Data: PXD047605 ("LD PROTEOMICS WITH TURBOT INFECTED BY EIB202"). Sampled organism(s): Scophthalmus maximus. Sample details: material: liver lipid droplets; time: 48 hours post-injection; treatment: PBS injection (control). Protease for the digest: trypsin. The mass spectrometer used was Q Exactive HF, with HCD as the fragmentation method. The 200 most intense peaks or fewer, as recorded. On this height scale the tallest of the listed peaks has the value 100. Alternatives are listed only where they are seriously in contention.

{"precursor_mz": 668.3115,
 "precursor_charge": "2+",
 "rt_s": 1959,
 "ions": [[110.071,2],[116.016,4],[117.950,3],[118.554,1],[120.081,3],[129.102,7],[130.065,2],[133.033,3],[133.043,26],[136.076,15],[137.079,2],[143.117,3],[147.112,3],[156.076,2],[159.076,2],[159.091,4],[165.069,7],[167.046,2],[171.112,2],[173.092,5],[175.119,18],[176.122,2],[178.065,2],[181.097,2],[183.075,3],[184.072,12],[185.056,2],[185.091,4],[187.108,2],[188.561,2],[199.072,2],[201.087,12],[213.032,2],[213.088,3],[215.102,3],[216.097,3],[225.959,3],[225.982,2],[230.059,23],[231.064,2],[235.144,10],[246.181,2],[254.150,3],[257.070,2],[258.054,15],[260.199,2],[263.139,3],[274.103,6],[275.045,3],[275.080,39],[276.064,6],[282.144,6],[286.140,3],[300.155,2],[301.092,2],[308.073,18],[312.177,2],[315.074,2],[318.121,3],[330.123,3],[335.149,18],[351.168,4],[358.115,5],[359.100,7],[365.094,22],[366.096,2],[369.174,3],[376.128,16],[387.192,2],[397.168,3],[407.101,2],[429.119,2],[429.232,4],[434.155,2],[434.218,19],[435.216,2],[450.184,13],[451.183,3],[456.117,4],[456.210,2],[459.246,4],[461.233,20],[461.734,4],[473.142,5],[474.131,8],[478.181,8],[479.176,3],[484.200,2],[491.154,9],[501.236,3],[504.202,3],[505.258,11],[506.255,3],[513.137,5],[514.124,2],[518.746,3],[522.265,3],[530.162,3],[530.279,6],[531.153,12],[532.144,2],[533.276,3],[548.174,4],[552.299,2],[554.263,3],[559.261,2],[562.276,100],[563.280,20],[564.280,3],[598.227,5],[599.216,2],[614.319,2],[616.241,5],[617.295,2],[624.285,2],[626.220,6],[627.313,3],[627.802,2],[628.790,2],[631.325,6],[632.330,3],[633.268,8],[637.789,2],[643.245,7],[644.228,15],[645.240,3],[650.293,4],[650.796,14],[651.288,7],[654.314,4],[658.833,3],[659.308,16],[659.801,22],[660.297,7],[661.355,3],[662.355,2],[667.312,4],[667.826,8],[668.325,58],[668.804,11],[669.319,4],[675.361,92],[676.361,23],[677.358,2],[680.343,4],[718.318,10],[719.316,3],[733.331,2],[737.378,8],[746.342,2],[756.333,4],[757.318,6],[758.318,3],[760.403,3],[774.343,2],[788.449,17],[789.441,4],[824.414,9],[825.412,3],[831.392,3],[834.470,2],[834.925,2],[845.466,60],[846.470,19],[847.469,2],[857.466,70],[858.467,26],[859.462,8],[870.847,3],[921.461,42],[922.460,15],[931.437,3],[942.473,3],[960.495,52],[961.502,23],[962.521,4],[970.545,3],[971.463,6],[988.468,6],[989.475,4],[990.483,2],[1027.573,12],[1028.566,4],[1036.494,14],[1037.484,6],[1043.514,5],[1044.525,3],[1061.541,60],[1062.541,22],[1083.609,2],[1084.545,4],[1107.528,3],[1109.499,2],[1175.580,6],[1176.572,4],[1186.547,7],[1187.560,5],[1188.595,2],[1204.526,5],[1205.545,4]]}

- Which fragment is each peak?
  133.043 a1, 143.117 int(GL-CO), 171.112 int(GL), 175.119 y1, 176.122 y1 M+1, 216.097 int(NT), 257.070 b2-H2O, 258.054 b2-NH3, 274.103 int(TDG), 275.080 b2, 286.140 int(DGL), 318.121 y2-NH3, 335.149 y2, 358.115 b3-H2O, 359.100 b3-NH3, 376.128 b3, 434.218 y3, 473.142 b4-H2O, 474.131 b4-NH3, 491.154 b4, 505.258 y4, 522.265 y10-H2O++, 530.162 b5-H2O, 531.153 b5-NH3, 548.174 b5, 562.276 y5, 563.280 y5 M+1, 564.280 y5 M+2, 643.245 b6-H2O, 644.228 b6-NH3, 659.308 prec-H2O++, 659.801 prec-NH3++, 660.297 prec-NH3++ M+1, 675.361 y6, 676.361 y6 M+1, 677.358 y6 M+2, 756.333 b7-H2O, 757.318 b7-NH3, 758.318 b7-NH3 M+1, 774.343 b7, 788.449 y7, 845.466 y8, 846.470 y8 M+1, 847.469 y8 M+2, 960.495 y9, 961.502 y9 M+1, 1061.541 y10, 1062.541 y10 M+1, 1175.580 y11

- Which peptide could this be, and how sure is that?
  {"C(+57.02)NTDGLLGAVC(+57.02)R": 0.99}
Further peaks fit a co-eluting peptide: M(+15.99)C(+57.02)GLPVQVVC(+57.02)R, charge 2, m/z 667.82; its peaks: 308.073 b2, 365.094 b3, 478.181 b4, 857.466 y7, 970.545 y8, 1027.573 y9